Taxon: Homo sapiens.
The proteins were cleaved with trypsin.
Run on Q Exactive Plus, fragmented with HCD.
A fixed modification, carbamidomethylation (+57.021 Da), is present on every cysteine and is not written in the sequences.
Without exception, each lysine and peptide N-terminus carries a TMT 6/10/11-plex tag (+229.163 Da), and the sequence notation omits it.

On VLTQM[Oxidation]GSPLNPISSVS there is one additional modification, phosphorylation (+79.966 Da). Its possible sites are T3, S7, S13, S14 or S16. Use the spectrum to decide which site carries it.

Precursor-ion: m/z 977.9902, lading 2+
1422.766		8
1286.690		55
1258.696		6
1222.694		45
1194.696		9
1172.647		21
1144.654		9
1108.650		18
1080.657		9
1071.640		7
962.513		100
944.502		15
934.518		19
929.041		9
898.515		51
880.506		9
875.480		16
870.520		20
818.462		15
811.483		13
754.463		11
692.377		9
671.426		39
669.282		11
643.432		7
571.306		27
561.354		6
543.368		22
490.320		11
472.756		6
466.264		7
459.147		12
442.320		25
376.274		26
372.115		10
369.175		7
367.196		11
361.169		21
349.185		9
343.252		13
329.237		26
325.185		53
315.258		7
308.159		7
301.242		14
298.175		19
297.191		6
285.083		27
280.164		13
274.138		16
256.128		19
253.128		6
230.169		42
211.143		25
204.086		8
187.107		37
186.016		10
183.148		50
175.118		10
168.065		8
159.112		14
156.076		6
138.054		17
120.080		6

The location is S16: VLTQM[Oxidation]GSPLNPISSVS[Phospho]. The modification must be on S16, not on S14, to fit y1 at 186.016 and y2 at 285.083. The modification must be on S16, not on S13, to fit y1 at 186.016, y2 at 285.083 and y3 at 372.115. Ion evidence (y2 at 285.083, b7 at 962.513 and b10 at 1286.690) fits S16, not S7.

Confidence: fairly high
Peaks accounted for:
* 962.513 = b7
* 1286.690 = b10
* 325.185 = internal-PLN
* 898.515 = b7-CH4SO
* 183.148 = internal-PL-CO
* 1222.694 = b10-CH4SO
* 230.169 = tag ion
* 671.426 = b4
* 187.107 = y2-H3PO4
* 285.083 = y2
* 571.306 = y6-H3PO4
* 329.237 = b1
* 211.143 = internal-PL
* 442.320 = b2
* 543.368 = b3
* 1172.647 = b9
* 361.169 = y4-H3PO4
* 934.518 = a7
* 298.175 = internal-SPL
* 1108.650 = b9-CH4SO
* 875.480 = b6
* 274.138 = y3-H3PO4
* 818.462 = b5
* 944.502 = b7-H2O
* 301.242 = a1
* 811.483 = b6-CH4SO
* 280.164 = internal-SPL-H2O
* 459.147 = y4
* 754.463 = b5-CH4SO
* 669.282 = y6
* 186.016 = y1
* 372.115 = y3
* 1144.654 = a9
* 643.432 = a4
* 1258.696 = a10